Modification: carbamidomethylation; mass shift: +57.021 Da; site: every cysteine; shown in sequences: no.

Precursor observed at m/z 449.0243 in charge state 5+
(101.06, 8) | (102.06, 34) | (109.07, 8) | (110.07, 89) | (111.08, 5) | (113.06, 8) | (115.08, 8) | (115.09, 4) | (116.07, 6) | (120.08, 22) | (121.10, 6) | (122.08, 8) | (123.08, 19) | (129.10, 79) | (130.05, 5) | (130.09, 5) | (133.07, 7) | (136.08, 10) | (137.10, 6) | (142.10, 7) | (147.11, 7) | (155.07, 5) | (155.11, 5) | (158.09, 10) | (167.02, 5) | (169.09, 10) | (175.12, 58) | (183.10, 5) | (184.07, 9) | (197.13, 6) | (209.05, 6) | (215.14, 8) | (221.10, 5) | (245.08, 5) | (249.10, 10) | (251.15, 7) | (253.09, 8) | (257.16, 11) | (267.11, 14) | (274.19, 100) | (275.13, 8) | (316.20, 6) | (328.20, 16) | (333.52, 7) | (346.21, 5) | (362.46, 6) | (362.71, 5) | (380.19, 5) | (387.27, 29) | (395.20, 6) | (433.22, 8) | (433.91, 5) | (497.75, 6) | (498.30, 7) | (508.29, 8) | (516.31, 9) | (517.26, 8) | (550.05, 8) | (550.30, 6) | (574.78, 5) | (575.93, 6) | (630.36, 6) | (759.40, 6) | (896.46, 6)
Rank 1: LKEHLEDEVDHHENEIVR (secure)
Modified residues: none
Monoisotopic mass: 2240.0822 Da
Error: +1.3 ppm
Intensity explained: 57%
Backbone bonds with an ion: 12 of 17
Observed mass: 2240.085 Da
Stretches of unproven order: L1-H4, L5-D7
Marked peaks: 102.06: E immonium | 110.07: H immonium | 158.09: y1-NH3 | 175.12: y1 | 245.08: internal ED | 249.10: internal EH-H2O | 251.15: internal HL | 253.09: internal DH | 257.16: y2-NH3 | 267.11: internal EH | 274.19: y2 | 275.13: internal HH | 380.19: internal EHL | 387.27: y3 | 395.20: internal KEH | 433.22: b7++ | 497.75: b8++ | 498.30: y4-H2O | 508.29: b4 | 516.31: y4 | 517.26: y8++ | 574.78: y9++ | 575.93: b14+++ | 630.36: y5 | 759.40: y6 | 896.46: y7

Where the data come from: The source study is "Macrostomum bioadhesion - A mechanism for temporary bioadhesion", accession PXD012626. Organism of origin: Macrostomum lignano. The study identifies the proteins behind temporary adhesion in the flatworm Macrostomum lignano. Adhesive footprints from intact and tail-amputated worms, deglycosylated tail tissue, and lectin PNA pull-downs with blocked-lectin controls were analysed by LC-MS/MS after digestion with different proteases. Recorded for this sample: strain: DV1. The enzyme used for digestion was trypsin. Acquisition details: instrument Q Exactive, fragmentation HCD.